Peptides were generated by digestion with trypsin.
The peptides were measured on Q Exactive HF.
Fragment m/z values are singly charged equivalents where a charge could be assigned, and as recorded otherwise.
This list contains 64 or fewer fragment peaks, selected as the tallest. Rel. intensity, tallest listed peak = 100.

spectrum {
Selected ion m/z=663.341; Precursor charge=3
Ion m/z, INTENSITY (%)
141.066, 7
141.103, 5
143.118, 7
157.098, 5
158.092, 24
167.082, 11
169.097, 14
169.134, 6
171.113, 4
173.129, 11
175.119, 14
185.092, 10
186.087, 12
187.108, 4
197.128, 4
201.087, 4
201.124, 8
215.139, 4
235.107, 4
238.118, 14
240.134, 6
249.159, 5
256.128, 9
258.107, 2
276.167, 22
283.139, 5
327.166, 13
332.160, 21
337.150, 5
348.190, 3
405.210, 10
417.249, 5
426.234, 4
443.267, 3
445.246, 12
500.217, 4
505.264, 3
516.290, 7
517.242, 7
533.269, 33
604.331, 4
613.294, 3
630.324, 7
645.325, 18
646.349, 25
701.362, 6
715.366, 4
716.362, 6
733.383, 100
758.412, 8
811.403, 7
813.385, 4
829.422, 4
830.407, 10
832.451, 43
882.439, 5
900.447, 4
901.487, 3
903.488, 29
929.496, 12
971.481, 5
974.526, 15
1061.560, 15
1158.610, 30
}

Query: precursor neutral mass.
1987.001 Da, the result of (m/z minus 1.00728) times 3.

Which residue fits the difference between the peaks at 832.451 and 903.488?
The step is 71.037; alanine (A) has residue mass 71.037 and matches it.

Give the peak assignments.
y1 (175.119) | y2 (276.167) | y3 (405.210) | y4 (533.269) | y5 (646.349) | y6 (733.383) | y7 (832.451) | y8 (903.488) | y9 (974.526) | y10 (1061.560) | y11 (1158.610) | b2 (186.087) | b3 (283.139) | b5 (517.242) | b6 (630.324) | b7 (701.362) | b8 (830.407) | y6-H2O (715.366) | y6-NH3 (716.362) | b4-NH3 (337.150) | b5-NH3 (500.217) | b6-NH3 (613.294) | b8-NH3 (813.385) | a2 (158.092) | int. AP-CO (141.103) | int. AV-CO (143.118) | int. PS-CO (157.098) | int. PS-H2O (167.082) | int. AP (169.097) | int. AV (171.113) | int. SL-CO (173.129) | int. PS (185.092) | int. VS (187.108) | int. AE (201.087) | int. SL (201.124) | int. AY (235.107) | int. PSA-H2O (238.118) | int. APA (240.134) | int. PSA (256.128) | int. QE (258.107) | int. PSAA (327.166) | int. PAY (332.160) | int. AYL (348.190) | int. PSAAV (426.234) | int. PAYL (445.246) | int. PAYLAE (645.325)

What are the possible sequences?
NAPAYLAEPSAAVSLQETR
Est. probability: 99%
Competing matches: none found

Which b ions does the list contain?
b2, b3, b5, b6, b7 and b8.

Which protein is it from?
Probable guanine deaminase (BJF96_g8667, A0A2J8DZ00), residues 170 to 188.

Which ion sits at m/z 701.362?
m/z: 701.362 | Ion: b7 | Description: the first 7 residues (NAPAYLA), charge 1+